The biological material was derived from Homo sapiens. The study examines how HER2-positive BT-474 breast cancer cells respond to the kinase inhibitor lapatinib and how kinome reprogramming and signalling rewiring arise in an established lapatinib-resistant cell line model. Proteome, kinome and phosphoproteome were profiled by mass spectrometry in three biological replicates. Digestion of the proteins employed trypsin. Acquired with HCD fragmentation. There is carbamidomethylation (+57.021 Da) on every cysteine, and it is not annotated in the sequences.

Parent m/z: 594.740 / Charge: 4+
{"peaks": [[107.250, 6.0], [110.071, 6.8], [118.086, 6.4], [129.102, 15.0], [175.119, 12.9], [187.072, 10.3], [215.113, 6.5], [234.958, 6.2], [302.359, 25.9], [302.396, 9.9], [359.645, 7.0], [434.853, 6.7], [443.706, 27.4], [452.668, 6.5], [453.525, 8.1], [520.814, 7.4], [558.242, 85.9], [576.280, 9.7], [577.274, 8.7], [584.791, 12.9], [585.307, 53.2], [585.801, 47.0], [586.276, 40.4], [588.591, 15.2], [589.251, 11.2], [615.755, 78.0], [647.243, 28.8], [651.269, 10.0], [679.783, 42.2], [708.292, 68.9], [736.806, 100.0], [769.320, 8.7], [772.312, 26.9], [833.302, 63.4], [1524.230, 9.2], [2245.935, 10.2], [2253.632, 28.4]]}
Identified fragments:
175.119  y1 +R
443.706  y8++
558.242  y11++ +GGD
615.755  y12++ +D
651.269  y13++ +A
679.783  y14++ +G
453.525  y14+++
708.292  y15++ +G
736.806  y16++ +G
647.243  b5
359.645  b6++ +A
833.302  b7 +D
187.072  internal DA
110.071  imm H
Best candidate: [+42.0106]-M[+15.9949]RDADADAGGGADGGDGRGGHSCR, highly likely
Modified residues: acetylation on the N-terminus and oxidation on M1
Formula: C87H138N36O39S2
Bonds covered: 11 of 23
Protein: EKC/KEOPS complex subunit LAGE3 (LAGE3, Q14657)
Residues: 1-24
Organism: Homo sapiens
Precursor neutral mass: 2374.931 Da